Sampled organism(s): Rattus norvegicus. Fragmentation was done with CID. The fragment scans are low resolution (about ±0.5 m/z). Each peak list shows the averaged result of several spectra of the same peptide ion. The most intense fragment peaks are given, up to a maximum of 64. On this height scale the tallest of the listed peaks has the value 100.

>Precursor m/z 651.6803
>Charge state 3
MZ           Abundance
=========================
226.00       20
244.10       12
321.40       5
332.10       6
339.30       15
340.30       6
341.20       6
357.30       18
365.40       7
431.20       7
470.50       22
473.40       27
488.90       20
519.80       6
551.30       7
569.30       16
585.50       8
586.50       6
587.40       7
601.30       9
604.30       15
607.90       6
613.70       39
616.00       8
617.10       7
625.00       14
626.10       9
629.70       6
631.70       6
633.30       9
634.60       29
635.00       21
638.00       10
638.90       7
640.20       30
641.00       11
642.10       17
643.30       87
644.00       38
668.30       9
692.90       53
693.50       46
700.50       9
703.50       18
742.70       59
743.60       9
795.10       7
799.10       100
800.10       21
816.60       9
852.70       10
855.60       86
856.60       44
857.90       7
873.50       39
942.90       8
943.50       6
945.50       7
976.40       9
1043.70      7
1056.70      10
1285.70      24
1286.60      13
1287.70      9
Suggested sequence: DKLLVVPQDGSHWLSMK [probable]
Modified residues: none | Calculated mass: 1952.0190 Da | Bonds covered: 8 of 16 | From protein: UDP-glucuronosyltransferase 1A6 (Ugt1a6, P08430) | Residues: 26-42 | Protein's organism: Rattus norvegicus | Order not shown by the fragments: P7-D9, G10-L14, S15-K17
Annotated peaks: {"244.10": "b2", "339.30": "b3-H2O", "357.30": "b3", "365.40": "y3", "470.50": "b4", "473.40": "y8++", "551.30": "b5-H2O", "569.30": "b5", "613.70": "y16+++", "634.60": "y11-H2O++", "643.30": "y11++", "668.30": "b6", "692.90": "y12++", "742.70": "y13++", "795.10": "b14++", "799.10": "y14++", "855.60": "y15++", "945.50": "y8", "1285.70": "y11", "1286.60": "y11 isotope"}